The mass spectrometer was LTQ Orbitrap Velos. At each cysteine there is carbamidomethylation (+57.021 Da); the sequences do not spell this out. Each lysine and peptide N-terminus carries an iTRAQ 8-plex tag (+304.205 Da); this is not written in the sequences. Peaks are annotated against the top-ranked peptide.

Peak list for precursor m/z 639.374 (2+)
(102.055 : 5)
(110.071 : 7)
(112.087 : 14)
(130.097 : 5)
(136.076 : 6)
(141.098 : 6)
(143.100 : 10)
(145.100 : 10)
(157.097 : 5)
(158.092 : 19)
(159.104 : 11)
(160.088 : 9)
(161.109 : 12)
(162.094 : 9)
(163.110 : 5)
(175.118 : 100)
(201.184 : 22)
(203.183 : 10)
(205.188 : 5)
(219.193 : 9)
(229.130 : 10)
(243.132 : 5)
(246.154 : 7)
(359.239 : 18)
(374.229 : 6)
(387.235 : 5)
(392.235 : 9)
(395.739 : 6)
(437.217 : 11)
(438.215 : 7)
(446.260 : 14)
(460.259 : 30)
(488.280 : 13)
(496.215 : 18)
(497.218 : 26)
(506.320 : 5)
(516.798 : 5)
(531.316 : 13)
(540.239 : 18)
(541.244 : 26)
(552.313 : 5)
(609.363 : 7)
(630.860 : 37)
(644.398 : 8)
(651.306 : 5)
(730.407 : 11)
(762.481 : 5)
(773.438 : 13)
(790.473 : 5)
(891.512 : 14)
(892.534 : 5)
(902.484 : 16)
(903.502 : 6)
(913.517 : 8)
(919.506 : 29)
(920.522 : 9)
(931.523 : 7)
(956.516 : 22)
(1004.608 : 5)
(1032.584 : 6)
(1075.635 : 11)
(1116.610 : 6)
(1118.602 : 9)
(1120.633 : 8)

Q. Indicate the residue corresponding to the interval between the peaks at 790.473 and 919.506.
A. Taking the difference yields 129.033, in agreement with glutamate (E), residue mass 129.043.

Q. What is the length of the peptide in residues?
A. 8 residues.

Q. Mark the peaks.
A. 102.055 is E immonium, 112.087 is R-NH3 immonium, 158.092 is y1-NH3, 175.118 is y1, 229.130 is y2-NH3, 243.132 is IE internal, 246.154 is y2, 359.239 is y3, 392.235 is b1, 395.739 is b4++, 460.259 is b5++, 488.280 is y4, 516.798 is b6++, 531.316 is b2-NH3, 552.313 is b7++, 630.860 is precursor-NH3++, 644.398 is b3-NH3, 730.407 is y6, 762.481 is a4, 773.438 is b4-NH3, 790.473 is b4, 891.512 is a5, 902.484 is b5-NH3, 903.502 is b5-NH3 iso1, 919.506 is b5, 920.522 is b5 iso1, 1004.608 is a6, 1032.584 is b6

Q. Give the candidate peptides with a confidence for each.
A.
1. SRIEEIAR [0.99]

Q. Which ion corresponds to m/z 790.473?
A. m/z 790.473 represents b4, namely the first 4 residues (SRIE), charge 1+.

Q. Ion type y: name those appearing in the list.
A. y1, y2, y3, y4 and y6.

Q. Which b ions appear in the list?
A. b1, b4, b5, b6 and b7.